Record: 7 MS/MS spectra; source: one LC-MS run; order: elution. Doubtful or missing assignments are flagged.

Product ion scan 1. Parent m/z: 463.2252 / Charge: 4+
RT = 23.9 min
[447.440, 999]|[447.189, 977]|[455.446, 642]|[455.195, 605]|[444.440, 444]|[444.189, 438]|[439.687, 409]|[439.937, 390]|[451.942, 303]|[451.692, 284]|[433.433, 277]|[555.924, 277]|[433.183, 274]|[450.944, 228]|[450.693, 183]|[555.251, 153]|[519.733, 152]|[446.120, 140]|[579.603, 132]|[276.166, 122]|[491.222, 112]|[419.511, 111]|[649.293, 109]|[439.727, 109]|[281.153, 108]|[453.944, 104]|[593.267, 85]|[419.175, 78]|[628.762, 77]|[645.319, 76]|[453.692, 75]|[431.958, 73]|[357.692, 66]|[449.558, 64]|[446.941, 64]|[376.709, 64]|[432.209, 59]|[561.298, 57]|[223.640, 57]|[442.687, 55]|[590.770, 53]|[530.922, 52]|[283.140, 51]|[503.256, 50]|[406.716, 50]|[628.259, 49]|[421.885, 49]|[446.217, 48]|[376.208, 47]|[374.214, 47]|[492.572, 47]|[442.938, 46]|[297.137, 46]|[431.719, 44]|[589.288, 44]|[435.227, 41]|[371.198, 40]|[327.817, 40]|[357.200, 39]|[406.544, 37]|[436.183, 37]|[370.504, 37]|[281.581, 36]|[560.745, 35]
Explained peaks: -
Rank 1: no reliable match

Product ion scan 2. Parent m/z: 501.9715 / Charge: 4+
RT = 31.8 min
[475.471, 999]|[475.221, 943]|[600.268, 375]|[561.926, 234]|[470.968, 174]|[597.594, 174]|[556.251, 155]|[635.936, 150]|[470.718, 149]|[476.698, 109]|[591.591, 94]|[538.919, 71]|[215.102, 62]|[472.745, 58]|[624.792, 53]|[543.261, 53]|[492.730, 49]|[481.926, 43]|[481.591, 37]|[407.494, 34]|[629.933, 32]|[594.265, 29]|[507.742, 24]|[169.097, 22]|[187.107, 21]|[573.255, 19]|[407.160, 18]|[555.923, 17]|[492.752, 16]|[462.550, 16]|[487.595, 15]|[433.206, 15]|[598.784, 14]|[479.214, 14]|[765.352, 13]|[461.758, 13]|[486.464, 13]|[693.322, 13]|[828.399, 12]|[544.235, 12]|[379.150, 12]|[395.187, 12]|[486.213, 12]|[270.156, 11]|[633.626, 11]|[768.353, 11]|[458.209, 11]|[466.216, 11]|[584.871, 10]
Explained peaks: -
Rank 1: no confident match

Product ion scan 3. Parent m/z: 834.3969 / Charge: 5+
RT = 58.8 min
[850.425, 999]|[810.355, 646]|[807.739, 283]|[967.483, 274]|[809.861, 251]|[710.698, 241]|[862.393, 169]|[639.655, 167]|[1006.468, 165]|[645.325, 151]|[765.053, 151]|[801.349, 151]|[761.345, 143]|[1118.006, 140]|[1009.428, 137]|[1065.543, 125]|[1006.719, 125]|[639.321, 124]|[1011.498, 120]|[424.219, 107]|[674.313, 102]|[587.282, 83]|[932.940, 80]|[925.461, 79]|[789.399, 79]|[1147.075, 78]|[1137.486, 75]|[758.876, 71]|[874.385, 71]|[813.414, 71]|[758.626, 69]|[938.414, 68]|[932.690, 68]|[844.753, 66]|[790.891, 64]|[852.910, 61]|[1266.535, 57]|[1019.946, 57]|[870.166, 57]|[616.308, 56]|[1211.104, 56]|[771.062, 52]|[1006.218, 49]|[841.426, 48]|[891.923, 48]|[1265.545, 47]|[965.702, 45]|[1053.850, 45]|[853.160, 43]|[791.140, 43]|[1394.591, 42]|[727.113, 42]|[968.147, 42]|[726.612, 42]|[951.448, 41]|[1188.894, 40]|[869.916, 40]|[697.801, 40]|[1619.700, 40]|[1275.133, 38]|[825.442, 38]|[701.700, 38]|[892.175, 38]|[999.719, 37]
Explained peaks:
| m/z | ion |
|---|---|
| 424.219 | y4 |
| 587.282 | y5 |
| 616.308 | int(PVYQQ) |
| 645.325 | b17+++ |
| 674.313 | y6 |
| 697.801 | y12++ |
| 710.698 | b19+++ |
| 761.345 | y7 |
| 765.053 | b20+++ |
| 789.399 | b13++ |
| 801.349 | y14-H2O++ |
| 807.739 | b21+++ |
| 810.355 | y14++ |
| 850.425 | b22+++ |
| 862.393 | y8 |
| 874.385 | y15++ |
| 925.461 | b24+++ |
| 938.414 | y16++ |
| 967.483 | b17++ |
| 1009.428 | y9 |
| 1019.946 | y17++ |
| 1053.850 | b27+++ |
| 1065.543 | b19++ |
| 1118.006 | y19++ |
| 1137.486 | y10 |
| 1147.075 | b20++ |
| 1211.104 | b21++ |
| 1265.545 | y11 |
| 1275.133 | b22++ |
| 1394.591 | y12 |
| 1619.700 | y14 |
Rank 1: RPTEQQQPQPHHIPTSAPVYQQPQQ[+0.9840]QQM[+15.9949]TSSYGGYK - 0.50; or RPTEQQQPQPHHIPTSAPVYQQPQQQ[+0.9840]QM[+15.9949]TSSYGGYK - 0.30; or RPTEQQQPQPHHIPTSAPVYQQPQ[+0.9840]QQQM[+15.9949]TSSYGGYK - 0.05; or other - 0.15
The doubt is over which residue is modified.
Protein: LIM and SH3 domain protein 1 (Lasp1, Q61792)

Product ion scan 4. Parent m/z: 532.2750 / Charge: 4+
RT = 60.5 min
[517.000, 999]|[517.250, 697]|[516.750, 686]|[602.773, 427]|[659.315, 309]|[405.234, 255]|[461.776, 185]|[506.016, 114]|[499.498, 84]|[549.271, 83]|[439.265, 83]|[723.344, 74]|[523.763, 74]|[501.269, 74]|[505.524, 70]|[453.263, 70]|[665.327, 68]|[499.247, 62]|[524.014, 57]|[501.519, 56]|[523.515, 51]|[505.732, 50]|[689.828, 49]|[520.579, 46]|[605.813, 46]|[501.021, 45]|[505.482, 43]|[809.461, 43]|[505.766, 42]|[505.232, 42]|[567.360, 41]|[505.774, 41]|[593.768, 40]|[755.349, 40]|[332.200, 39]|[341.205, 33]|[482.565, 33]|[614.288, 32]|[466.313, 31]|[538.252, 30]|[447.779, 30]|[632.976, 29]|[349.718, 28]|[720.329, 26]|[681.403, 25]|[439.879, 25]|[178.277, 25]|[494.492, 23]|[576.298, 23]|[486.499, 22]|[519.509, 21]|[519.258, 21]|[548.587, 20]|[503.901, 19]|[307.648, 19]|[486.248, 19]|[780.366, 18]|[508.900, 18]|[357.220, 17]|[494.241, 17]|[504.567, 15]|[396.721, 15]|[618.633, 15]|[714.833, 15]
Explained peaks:
| m/z | ion |
|---|---|
| 332.200 | b6-H2O++ |
| 341.205 | b6++ |
| 396.721 | b7-NH3++ |
| 405.234 | b7++ |
| 439.879 | y10+++ |
| 453.263 | b8-NH3++ |
| 461.776 | b8++ |
| 466.313 | b4 |
| 482.565 | y11+++ |
| 519.258 | int(YLNQ) |
| 520.579 | y12+++ |
| 538.252 | y8++ |
| 567.360 | b5 |
| 593.768 | y9-H2O++ |
| 602.773 | y9++ |
| 659.315 | y10++ |
| 681.403 | b6 |
| 714.833 | y11-NH3++ |
| 723.344 | y11++ |
| 780.366 | y12++ |
| 809.461 | b7 |
Rank 1: VRPITNQIEC[+57.0215]H[+15.9949]PYLNQK - 0.20; or VRPITNQIEC[+57.0215]HP[+15.9949]YLNQK - 0.15; or other - 0.65
The doubt is over which residue is modified.

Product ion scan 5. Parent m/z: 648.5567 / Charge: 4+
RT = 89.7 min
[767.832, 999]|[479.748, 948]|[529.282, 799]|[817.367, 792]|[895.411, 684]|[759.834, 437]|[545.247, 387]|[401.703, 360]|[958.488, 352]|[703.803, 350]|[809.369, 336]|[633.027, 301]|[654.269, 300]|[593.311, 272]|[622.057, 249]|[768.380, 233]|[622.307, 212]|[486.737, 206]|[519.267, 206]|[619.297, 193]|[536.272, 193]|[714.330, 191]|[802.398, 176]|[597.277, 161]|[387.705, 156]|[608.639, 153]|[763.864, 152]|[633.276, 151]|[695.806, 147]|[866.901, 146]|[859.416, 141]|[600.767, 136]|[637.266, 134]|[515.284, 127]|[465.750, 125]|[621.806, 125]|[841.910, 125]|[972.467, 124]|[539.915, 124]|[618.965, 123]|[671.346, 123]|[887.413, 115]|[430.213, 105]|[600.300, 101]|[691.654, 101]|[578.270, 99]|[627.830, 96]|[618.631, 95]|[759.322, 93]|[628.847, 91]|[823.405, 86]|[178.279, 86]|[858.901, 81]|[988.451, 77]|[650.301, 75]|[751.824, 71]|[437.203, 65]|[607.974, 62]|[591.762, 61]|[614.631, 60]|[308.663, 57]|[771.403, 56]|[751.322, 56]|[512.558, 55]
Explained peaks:
| m/z | ion |
|---|---|
| 308.663 | b5++ |
| 401.703 | b6++ |
| 430.213 | b7++ |
| 479.748 | b8++ |
| 519.267 | b4 |
| 529.282 | b9++ |
| 545.247 | y13+++ |
| 578.270 | y14+++ |
| 593.311 | b10++ |
| 597.277 | y15+++ |
| 650.301 | y5-H2O |
| 654.269 | y10++ |
| 691.654 | y17+++ |
| 703.803 | y11++ |
| 759.322 | y12-NH3++ |
| 767.832 | y12++ |
| 802.398 | b6 |
| 817.367 | y13++ |
| 859.416 | b7 |
| 866.901 | y14++ |
| 895.411 | y15++ |
| 958.488 | b8 |
| 988.451 | y16++ |
Rank 1: ARQYPWGVVQVENENH[+15.9949]C[+57.0215]DFVK - 0.35; or other - 0.65

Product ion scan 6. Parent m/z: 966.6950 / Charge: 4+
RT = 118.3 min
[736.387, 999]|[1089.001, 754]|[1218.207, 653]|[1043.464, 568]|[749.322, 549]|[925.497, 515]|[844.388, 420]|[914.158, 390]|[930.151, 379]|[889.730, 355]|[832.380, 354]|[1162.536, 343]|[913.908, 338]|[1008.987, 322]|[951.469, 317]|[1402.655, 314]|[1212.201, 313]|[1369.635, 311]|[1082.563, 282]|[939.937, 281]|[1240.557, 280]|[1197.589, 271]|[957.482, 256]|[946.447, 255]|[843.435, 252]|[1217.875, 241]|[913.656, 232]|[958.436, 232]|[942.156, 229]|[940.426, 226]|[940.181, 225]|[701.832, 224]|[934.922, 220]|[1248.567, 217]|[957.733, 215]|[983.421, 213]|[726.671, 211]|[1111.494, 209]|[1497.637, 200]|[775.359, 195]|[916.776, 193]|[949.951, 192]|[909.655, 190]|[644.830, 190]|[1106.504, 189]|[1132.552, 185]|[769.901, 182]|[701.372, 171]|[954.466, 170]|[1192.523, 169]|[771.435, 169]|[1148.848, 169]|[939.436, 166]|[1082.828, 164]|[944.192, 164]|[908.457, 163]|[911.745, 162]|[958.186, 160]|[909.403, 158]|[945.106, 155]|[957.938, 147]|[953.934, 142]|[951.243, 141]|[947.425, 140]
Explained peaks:
| m/z | ion |
|---|---|
| 644.830 | y11++ |
| 701.372 | y12++ |
| 736.387 | y6 |
| 769.901 | y13++ |
| 775.359 | y19+++ |
| 832.380 | y21+++ |
| 843.435 | y14++ |
| 844.388 | b15++ |
| 889.730 | y23+++ |
| 913.656 | y31++++ |
| 913.908 | y31++++ 13C |
| 914.158 | y31++++ 13C2 |
| 951.469 | y16++ |
| 1008.987 | y17++ |
| 1043.464 | b27+++ |
| 1082.563 | b9 |
| 1089.001 | y18++ |
| 1111.494 | y29+++ |
| 1132.552 | y10 |
| 1162.536 | y19++ |
| 1197.589 | b10 |
| 1217.875 | y31+++ |
| 1218.207 | y31+++ 13C |
| 1369.635 | b12 |
Rank 1: IVW[+3.9949]ESLHNVDGDGNFC[+57.0215]DSEFHLRPPSDPETVYK - 0.35; or other - 0.65

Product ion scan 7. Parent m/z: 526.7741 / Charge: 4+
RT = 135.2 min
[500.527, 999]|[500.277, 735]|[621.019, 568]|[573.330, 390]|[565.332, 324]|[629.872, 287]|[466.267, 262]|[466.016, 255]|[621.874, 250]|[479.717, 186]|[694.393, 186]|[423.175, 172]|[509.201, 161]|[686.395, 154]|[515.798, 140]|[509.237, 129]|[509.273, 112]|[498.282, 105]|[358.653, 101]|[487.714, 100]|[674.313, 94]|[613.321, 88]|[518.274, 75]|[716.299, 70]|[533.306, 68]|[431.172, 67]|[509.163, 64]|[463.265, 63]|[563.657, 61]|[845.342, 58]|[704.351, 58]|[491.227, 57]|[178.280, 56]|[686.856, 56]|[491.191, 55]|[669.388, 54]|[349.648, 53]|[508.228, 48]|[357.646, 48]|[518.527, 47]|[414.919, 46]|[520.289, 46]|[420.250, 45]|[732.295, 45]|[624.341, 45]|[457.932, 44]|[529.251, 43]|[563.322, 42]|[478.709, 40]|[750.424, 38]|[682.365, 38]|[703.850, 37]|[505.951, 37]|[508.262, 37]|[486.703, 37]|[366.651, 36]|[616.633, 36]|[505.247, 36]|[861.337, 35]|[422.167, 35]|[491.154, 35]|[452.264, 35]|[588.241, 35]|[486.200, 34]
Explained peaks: -
Rank 1: unassigned

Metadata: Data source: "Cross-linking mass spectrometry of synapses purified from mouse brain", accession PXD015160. Species sampled: Mus musculus. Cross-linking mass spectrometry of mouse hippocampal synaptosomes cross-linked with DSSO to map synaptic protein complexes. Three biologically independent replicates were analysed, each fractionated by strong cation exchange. Sample conditions: material: hippocampal synaptosomes; treatment: DSSO cross-linking. The protease here was trypsin. The instrument was LTQ Orbitrap, and the fragmentation method was CID.